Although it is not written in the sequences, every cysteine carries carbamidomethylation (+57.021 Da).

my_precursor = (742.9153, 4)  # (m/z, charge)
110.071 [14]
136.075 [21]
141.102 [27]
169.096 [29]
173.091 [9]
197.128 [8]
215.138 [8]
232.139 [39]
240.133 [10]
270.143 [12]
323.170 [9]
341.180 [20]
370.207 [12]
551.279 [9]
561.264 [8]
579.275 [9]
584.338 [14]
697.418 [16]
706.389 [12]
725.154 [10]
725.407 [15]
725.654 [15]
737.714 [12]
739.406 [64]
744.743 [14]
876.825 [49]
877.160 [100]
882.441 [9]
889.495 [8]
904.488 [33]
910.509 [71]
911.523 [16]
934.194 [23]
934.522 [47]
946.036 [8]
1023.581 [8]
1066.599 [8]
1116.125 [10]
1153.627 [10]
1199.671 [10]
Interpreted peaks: 110.071 is imm H, 141.102 is a2, 169.096 is b2, 173.091 is internal-AT, 197.128 is internal-PV, 215.138 is internal-TL, 232.139 is y2, 240.133 is b3, 270.143 is internal-PAT, 323.170 is b4-H2O, 341.180 is b4, 370.207 is y7 2+, 584.338 is y11-H2O 2+, 706.389 is y13 2+, 725.154 is y28 4+, 725.407 is y28 4+ isotope, 725.654 is y28 4+ 2nd isotope, 739.406 is y7, 876.825 is y25 3+, 877.160 is y25 3+ isotope, 889.495 is y16 2+, 910.509 is y26 3+, 934.194 is y27 3+, 934.522 is y27 3+ isotope
What it could be:
1. APATPASATLGRPPRIPEPVHLPVVPDGR: fairly confident, 90%
Monoisotopic mass: 2967.6407 Da; Mass error: -2.9 ppm; Share of listed intensity explained: 76%; Taxon: Homo sapiens

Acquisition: In terms of species, the sample is from Homo sapiens. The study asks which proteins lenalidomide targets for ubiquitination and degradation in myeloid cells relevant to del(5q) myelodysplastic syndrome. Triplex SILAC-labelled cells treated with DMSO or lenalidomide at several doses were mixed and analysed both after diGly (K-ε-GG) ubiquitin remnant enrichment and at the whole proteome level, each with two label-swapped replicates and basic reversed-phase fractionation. Sample details: extract: whole proteome; method: triplex SILAC (light/medium/heavy), basic reversed-phase fractionation, Q Exactive; silac mix: light lenalidomide 1 uM, medium lenalidomide 10 uM, heavy DMSO; fraction: 16. Protease: trypsin. Ion dissociation was performed by HCD.